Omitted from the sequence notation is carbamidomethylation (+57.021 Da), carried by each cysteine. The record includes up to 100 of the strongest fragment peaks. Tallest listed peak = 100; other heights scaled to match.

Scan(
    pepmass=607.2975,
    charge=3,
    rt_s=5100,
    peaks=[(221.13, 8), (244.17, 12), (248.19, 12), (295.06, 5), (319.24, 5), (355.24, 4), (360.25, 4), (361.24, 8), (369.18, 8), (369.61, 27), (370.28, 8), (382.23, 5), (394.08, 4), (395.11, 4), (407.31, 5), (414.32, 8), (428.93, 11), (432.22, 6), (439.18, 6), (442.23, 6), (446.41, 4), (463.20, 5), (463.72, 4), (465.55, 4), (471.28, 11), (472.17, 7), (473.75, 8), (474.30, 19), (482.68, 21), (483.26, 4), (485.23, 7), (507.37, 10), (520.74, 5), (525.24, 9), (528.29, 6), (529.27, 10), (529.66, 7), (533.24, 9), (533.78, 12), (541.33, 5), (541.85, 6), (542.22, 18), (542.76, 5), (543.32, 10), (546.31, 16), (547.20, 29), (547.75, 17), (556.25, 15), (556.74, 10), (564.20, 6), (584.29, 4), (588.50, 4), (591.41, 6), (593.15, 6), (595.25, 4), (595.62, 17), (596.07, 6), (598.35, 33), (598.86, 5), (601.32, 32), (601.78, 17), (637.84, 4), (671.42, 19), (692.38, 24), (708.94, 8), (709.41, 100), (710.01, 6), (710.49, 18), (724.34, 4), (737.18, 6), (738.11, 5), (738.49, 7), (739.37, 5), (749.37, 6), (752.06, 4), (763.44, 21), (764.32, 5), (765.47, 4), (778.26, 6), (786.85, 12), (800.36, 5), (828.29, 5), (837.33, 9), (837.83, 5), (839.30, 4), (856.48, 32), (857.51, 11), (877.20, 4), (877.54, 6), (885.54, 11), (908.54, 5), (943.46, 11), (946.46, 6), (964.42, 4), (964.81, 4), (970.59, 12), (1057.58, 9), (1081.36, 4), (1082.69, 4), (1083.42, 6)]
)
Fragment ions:
ion	m/z
y2 +TK	248.19
y3 +A	319.24
y4 +L	432.22
y5 +N	546.31
y6 +Y	709.41
y7 +F	856.48
y7++	428.93
y8 +S	943.46
y9 +N	1057.58
b3 +KYD	407.31
b6 +ADV	692.38
b7 +A	763.44
b8 +N	877.54
b8++	439.18
b9 +S	964.42
b9++	482.68
b10++ +F	556.74
b11++ +Y	637.84
b14++ +NLA	786.85
y4-H2O	414.32
y5-H2O	528.29
b9-H2O	946.46
b9-H2O++	473.75
y9++ or y5-NH3	529.27
b15++ or y15-H2O++	837.33
precursor-H2O+++	601.32
b7 M+1	764.32
y7 M+1	857.51
Ranked matches:
1. KYDADVANSFYNLATK | secure
Modifications: none
Theoretical neutral mass: 1818.8788 Da
Precursor mass error: -4.5 ppm
Share of listed intensity explained: 41%
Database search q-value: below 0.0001
Precursor neutral mass: 1818.871 Da
Order not shown by the fragments: K1-D3, A4-V6, T15-K16

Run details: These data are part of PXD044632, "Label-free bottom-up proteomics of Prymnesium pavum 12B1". The sample analysed here came from Prymnesium parvum. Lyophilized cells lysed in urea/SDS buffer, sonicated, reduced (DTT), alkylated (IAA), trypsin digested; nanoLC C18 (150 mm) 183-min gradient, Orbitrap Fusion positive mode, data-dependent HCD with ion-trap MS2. The digest was prepared with trypsin. For these measurements the instrument was Orbitrap Fusion and fragmentation was done by CID. MS2 resolution: low (0.5 m/z tolerance).